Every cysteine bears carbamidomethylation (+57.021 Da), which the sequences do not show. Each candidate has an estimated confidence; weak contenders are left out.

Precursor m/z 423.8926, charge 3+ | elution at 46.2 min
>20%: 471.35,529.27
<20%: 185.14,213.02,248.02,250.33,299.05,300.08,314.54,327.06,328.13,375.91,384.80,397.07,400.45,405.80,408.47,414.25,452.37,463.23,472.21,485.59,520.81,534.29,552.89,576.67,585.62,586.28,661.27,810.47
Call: VISCPHLGASTK - very high
Formula: C54H92N16O17S
Backbone bonds with an ion: 4 of 11
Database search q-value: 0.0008
Order not fixed by the main ion series: P5-K12
Peak annotations: 185.14 (a2) | 213.02 (b2) | 405.80 (y8²⁺) | 485.59 (y9²⁺) | 529.27 (y10²⁺) | 576.67 (y11-H2O²⁺) | 585.62 (y11²⁺) | 810.47 (y8)

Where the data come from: Sample species: Canis lupus familiaris. The study asks how the exocyst subunit Exoc5, needed for ciliogenesis, affects the number and protein content of extracellular vesicles released by kidney tubule (MDCK) cells. Vesicles from control, Exoc5 knockdown and EXOC5 overexpressing MDCK cells, each in triplicate, were analysed by shotgun proteomics. Experimental condition: strain: MDCK; material: extracellular vesicles from conditioned medium; medium: MEM with 5% exosome-depleted FBS; extract: ultracentrifugation pellet, tryptic digest. Peptides were produced with trypsin as the protease. Instrument of acquisition: LTQ Orbitrap Elite. Fragment tolerance: 0.5 m/z.